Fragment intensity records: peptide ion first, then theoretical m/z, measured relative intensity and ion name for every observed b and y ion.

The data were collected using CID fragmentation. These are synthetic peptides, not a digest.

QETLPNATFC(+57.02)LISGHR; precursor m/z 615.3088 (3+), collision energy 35
175.119 3 y1
185.103 6 y3^2
258.108 20 b2
285.161 6 y5^2
312.178 15 y2
359.156 39 b3
369.199 53 y3
421.719 9 y7^2
456.231 76 y4
472.240 21 b4
495.253 21 y8^2
545.777 23 y9^2
569.293 67 b5
569.315 67 y5
581.295 14 y10^2
638.317 12 y11^2
682.399 12 y6
683.336 6 b6
686.843 999 y12^2
743.385 52 y13^2
754.373 15 b7
793.909 135 y14^2
835.404 16 b15^2
842.430 18 y7
855.421 5 b8
858.430 10 y15^2
989.499 8 y8
1002.489 5 b9
1090.546 2 y9
1161.583 3 y10
1162.520 1 b10
1275.604 5 b11
1275.626 5 y11

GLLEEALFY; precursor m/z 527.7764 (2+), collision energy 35
171.113 10 b2
182.081 373 y1
284.197 38 b3
329.150 372 y2
413.239 225 b4
442.234 174 y3
513.271 309 y4
542.282 127 b5
613.319 163 b6
642.313 291 y5
726.403 357 b7
771.356 44 y6
873.472 999 b8
884.440 22 y7

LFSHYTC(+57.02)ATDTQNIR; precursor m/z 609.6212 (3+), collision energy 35
175.119 48 y1
201.627 9 y3^2
243.129 14 b4^2
261.160 97 b2
265.656 28 y4^2
288.203 168 y2
316.180 117 y5^2
324.661 6 b5^2
348.192 29 b3
373.693 102 y6^2
375.184 34 b6^2
402.246 509 y3
424.217 332 y7^2
455.200 146 b7^2
459.736 134 y8^2
485.251 58 b4
490.718 451 b8^2
530.305 727 y4
539.751 133 y9^2
541.242 503 b9^2
590.275 426 y10^2
598.756 999 b10^2
631.352 822 y5
648.314 94 b5
649.280 679 b11^2
671.806 22 y11^2
713.309 343 b12^2
740.336 20 y12^2
746.379 965 y6
749.362 138 b6
770.330 199 b13^2
783.852 196 y13^2
826.872 512 b14^2
847.427 556 y7
909.392 166 b7
918.464 139 y8
980.429 397 b8
1078.495 10 y9
1081.477 158 b9
1179.542 8 y10
1196.504 69 b10
1297.552 9 b11
1425.610 1 b12

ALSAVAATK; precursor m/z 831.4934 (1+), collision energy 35
248.160 59 y2
272.160 34 b3
319.198 434 y3
343.198 178 b4
390.235 999 y4
442.266 355 b5
489.303 449 y5
513.303 742 b6
560.340 319 y6
584.340 599 b7
647.372 674 y7
685.388 711 b8
760.456 68 y8

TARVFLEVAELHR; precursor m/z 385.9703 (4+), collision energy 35
156.593 58 y2^2
173.092 81 b2
175.119 393 y1
185.440 213 y4^3
209.119 7 y5^3
213.135 348 y3^2
214.634 53 b4^2
242.142 86 y6^3
277.656 60 y4^2
285.156 69 y7^3
288.169 285 b5^2
312.178 129 y2
313.174 354 y5^2
322.850 240 y8^3
329.193 280 b3
344.711 294 b6^2
362.709 958 y6^2
371.873 596 y9^3
409.232 165 b7^2
425.262 113 y3
427.230 999 y7^2
428.262 208 b4
456.254 130 b12^3
456.930 558 y11^3
458.766 100 b8^2
480.609 221 y12^3
483.772 592 y8^2
494.285 95 b9^2
554.305 86 y4
557.306 161 y9^2
575.330 255 b5
615.348 25 b11^2
625.342 164 y5
684.891 15 y11^2
688.414 70 b6
724.410 20 y6
817.457 36 b7
853.453 2 y7
916.525 5 b8
987.562 8 b9

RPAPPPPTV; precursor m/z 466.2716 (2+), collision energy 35
211.629 32 b4^2
219.134 55 y2
254.161 577 b2
260.156 216 b5^2
308.682 392 b6^2
316.187 43 y3
325.198 276 b3
357.208 423 b7^2
407.732 836 b8^2
413.239 999 y4
422.251 121 b4
510.292 89 y5
519.304 76 b5
607.345 208 y6
616.357 77 b6
678.382 340 y7
713.409 49 b7
775.435 3 y8
814.457 121 b8

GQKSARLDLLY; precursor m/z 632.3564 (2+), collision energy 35
182.081 7 y1
186.087 10 b2
295.165 47 y2
314.182 13 b3
371.222 11 b7^2
401.214 10 b4
408.249 10 y3
428.735 58 b8^2
432.253 2 y7^2
472.251 14 b5
485.277 196 b9^2
523.276 8 y4
539.816 133 y9^2
541.819 999 b10^2
603.846 6 y10^2
628.353 3 b6
636.360 1 y5
741.437 44 b7
792.461 22 y6
856.464 104 b8
863.499 49 y7
950.531 164 y8
969.548 103 b9
1078.625 50 y9
1082.632 49 b10